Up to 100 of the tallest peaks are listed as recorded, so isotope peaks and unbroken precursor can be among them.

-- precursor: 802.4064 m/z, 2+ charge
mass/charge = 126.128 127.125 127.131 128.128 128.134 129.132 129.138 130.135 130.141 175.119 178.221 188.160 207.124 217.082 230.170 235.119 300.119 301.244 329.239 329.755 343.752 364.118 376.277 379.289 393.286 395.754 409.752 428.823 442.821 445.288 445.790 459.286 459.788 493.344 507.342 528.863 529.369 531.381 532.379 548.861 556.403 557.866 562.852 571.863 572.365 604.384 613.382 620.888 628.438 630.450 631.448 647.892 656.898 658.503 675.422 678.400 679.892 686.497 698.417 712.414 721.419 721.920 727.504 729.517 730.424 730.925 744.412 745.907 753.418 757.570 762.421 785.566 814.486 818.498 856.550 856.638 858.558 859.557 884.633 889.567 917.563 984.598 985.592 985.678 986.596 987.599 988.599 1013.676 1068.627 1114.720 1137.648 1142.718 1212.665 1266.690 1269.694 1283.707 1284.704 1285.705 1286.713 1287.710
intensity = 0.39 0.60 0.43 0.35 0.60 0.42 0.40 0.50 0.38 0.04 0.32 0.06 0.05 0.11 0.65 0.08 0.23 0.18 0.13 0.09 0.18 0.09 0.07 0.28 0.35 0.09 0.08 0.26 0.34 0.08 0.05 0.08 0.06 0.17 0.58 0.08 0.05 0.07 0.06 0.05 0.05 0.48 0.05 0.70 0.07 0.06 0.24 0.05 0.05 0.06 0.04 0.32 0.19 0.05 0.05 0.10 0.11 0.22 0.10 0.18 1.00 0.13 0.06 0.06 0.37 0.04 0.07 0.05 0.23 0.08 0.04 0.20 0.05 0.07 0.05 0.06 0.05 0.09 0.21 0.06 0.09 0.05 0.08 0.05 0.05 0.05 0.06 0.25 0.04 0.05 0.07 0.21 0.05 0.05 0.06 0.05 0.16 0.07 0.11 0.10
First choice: [+229.1629]-VK[+229.1629]VVEEM[+15.9949]S[+79.9663]E (prob. 99%)
Modified residues: a TMT 6/10/11-plex tag on the N-terminus, a TMT 6/10/11-plex tag on K2, oxidation on M7 and phosphorylation on S8
Calculated mass: 1602.7982 Da
Matched intensity: 52%
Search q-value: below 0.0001
Assigned peaks:
126.128: tag reporter
127.125: tag reporter
127.131: tag reporter
128.128: tag reporter
128.134: tag reporter
129.132: tag reporter
129.138: tag reporter
130.135: tag reporter
130.141: tag reporter
217.082: y2-98
230.170: intact tag
301.244: a1
329.239: b1
364.118: y3-98
442.821: b4^2
507.342: b5^2
556.403: int. K[+229.1629]VV
562.852: b6-18^2
571.863: b6^2
572.365: b6^2 M+1
658.503: a2
679.892: b8-98^2
686.497: b2
753.418: p-98^2
757.570: a3
785.566: b3
856.638: a4
884.633: b4
985.678: a5
1013.676: b5
1114.720: a6
1142.718: b6

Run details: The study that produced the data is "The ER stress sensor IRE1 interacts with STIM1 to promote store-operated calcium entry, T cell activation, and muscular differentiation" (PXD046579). Taxon: Mus musculus. Experimental condition: strain: mouse embryonic fibroblasts; material: cells; medium: 25 mM glucose medium; extract: Fe-NTA phosphopeptide enrichment; mixed genotypes: IRE1 knockout and IRE1 knockout with IRE1-HA re-expression. Cleavage enzyme: trypsin. Fragmentation: HCD; instrument: Orbitrap Fusion Lumos.